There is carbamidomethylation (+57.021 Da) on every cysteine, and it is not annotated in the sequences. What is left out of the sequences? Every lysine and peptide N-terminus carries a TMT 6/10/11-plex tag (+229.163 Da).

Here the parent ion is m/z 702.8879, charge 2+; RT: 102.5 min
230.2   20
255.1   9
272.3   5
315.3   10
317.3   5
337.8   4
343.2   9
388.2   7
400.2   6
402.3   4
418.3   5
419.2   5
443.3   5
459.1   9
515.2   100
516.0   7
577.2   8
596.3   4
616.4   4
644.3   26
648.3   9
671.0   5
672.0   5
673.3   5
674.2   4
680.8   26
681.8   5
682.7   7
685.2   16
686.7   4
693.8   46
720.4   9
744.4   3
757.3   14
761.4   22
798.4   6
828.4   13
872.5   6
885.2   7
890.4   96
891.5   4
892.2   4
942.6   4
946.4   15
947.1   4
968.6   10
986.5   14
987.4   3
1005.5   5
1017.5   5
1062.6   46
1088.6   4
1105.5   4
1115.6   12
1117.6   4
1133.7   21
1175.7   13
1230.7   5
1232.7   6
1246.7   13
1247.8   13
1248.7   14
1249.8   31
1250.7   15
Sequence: IGDELAGTFPR
ID confidence: 99%
PTMs: only the fixed ones
Labelled peaks: 272.3 = y2; 419.2 = y3; 577.2 = y5; 648.3 = y6; 761.4 = y7; 890.4 = y8; 1005.5 = y9; 1062.6 = y10; 343.2 = b1; 400.2 = b2; 515.2 = b3; 644.3 = b4; 757.3 = b5; 828.4 = b6; 986.5 = b8; 1133.7 = b9; 1230.7 = b10; 255.1 = y2-NH3; 402.3 = y3-NH3; 744.4 = y7-NH3; 872.5 = y8-H2O; 968.6 = b8-H2O; 1115.6 = b9-H2O; 315.3 = a1; 616.4 = a4; 693.8 = precursor-H2O^2; 516.0 = b3 M+1; 891.5 = y8 M+1

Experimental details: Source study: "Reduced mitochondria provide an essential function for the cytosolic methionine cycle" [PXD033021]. Sample from Paratrimastix pyriformis. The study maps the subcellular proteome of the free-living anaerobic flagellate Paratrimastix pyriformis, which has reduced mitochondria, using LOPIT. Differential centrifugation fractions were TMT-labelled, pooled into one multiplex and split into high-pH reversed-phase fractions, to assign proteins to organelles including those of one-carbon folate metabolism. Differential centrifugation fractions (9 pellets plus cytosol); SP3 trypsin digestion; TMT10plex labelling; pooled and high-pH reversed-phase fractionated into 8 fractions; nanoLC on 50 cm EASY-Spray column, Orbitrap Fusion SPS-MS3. Conditions of this sample: material: cells; tmt channels: differential centrifugation subcellular fractions (LOPIT). Enzyme: trypsin. Fragmentation was carried out by CID, with Orbitrap Fusion as the instrument. MS2 resolution: low (0.5 m/z tolerance).